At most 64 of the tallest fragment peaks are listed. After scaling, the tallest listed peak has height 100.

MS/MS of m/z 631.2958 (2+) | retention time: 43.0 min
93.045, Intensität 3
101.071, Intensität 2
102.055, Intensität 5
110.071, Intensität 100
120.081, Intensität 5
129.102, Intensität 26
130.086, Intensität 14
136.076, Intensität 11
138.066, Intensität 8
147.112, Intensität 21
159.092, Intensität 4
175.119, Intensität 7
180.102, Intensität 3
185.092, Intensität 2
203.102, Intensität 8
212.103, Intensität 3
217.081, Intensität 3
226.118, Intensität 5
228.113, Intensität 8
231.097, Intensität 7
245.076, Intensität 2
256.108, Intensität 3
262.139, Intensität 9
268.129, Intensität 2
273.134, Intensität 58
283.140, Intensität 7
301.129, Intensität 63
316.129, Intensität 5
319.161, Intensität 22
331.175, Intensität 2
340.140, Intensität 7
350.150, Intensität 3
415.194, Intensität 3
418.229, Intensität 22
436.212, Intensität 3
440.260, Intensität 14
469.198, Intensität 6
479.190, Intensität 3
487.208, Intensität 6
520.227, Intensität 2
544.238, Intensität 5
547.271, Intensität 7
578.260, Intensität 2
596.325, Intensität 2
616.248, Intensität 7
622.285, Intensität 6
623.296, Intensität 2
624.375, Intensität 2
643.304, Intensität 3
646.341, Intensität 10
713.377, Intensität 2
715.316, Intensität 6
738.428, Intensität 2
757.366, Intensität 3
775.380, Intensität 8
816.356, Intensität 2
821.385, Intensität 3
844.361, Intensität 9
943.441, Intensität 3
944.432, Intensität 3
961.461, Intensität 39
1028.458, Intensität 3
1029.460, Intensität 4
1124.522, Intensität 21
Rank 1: HYWEVEVGDK
Probability correct: 0.90
Formula: C58H80N14O18 | Monoisotopic mass: 1260.5775 Da | Intensity explained: 79%
Fragment ions: 147.112 (y1) | 262.139 (y2) | 319.161 (y3) | 418.229 (y4) | 547.271 (y5) | 646.341 (y6) | 775.380 (y7) | 961.461 (y8) | 1124.522 (y9) | 301.129 (b2) | 487.208 (b3) | 616.248 (b4) | 715.316 (b5) | 844.361 (b6) | 129.102 (y1-H2O) | 130.086 (y1-NH3) | 757.366 (y7-H2O) | 944.432 (y8-NH3) | 469.198 (b3-H2O) | 273.134 (a2) | 622.285 (precursor-H2O 2+) | 316.129 (int. WE) | 350.150 (int. YW) | 415.194 (int. WEV) | 479.190 (int. YWE) | 544.238 (int. WEVE) | 578.260 (int. YWEV) | 102.055 (imm E) | 110.071 (imm H) | 136.076 (imm Y) | 159.092 (imm W)

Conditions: The sample derives from Homo sapiens. Conditions of this sample: method: label-free. The enzyme used for digestion was trypsin. The spectra were recorded with HCD fragmentation.